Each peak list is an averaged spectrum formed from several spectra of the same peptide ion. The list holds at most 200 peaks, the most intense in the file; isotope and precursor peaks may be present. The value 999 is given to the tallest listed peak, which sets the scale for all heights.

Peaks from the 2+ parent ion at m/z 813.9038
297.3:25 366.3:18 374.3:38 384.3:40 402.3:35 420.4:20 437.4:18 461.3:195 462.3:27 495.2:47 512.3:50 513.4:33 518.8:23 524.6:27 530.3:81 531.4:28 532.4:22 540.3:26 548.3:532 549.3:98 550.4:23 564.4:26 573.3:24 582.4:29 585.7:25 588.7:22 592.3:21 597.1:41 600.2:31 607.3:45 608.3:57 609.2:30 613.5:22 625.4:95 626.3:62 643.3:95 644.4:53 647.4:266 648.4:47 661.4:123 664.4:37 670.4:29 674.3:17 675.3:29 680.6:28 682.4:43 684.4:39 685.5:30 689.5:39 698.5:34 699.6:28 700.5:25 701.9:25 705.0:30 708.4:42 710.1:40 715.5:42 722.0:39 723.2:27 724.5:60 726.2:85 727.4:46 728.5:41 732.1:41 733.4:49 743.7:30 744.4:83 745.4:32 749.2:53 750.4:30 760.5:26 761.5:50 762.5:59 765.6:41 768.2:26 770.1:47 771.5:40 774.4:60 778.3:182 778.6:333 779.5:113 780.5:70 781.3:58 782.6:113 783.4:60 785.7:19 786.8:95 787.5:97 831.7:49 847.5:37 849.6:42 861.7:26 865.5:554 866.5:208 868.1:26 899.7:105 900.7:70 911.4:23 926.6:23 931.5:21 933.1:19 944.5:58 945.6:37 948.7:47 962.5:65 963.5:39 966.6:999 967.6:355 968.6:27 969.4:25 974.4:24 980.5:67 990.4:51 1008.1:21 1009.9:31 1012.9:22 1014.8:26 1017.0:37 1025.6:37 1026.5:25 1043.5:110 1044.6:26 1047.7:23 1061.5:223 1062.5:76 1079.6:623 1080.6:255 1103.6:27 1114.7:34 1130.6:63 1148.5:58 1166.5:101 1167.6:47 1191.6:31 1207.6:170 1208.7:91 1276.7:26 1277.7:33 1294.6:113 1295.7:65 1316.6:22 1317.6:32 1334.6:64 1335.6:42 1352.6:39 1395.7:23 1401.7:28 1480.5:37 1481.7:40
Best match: SGSTSQLTSMVSSVQK
Posterior probability: 99%
Competing matches: none in contention
Mods: none; Formula: C65H115N19O27S; Monoisotopic mass: 1625.7931 Da; Matched intensity: 56%; Bonds covered: 11 of 15; Organism: Schizosaccharomyces pombe; Stretches of unproven order: S1-S3, V11-S12, Q15-K16
Fragment matches:
374.3	y3
461.3	y4
647.4	y6
778.6	y7
865.5	y8
966.6	y9
1079.6	y10
1207.6	y11
1294.6	y12
1395.7	y13
661.4	b7
762.5	b8
980.5	b10
1166.5	b12
1352.6	b14
847.5	y8-H2O
1276.7	y12-H2O
643.3	b7-H2O
744.4	b8-H2O
962.5	b10-H2O
530.3	b6-H2O or y5-H2O
548.3	y5 or b6
1061.5	b11-H2O or y10-H2O
462.3	y4 isotope
648.4	y6 isotope
779.5	y7 isotope
866.5	y8 isotope
967.6	y9 isotope
1080.6	y10 isotope
1167.6	b12 isotope
1208.7	y11 isotope
1295.7	y12 isotope

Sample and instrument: The sample derives from Schizosaccharomyces pombe. The peptide ions were fragmented by CID. Fragment tolerance: 0.5 m/z.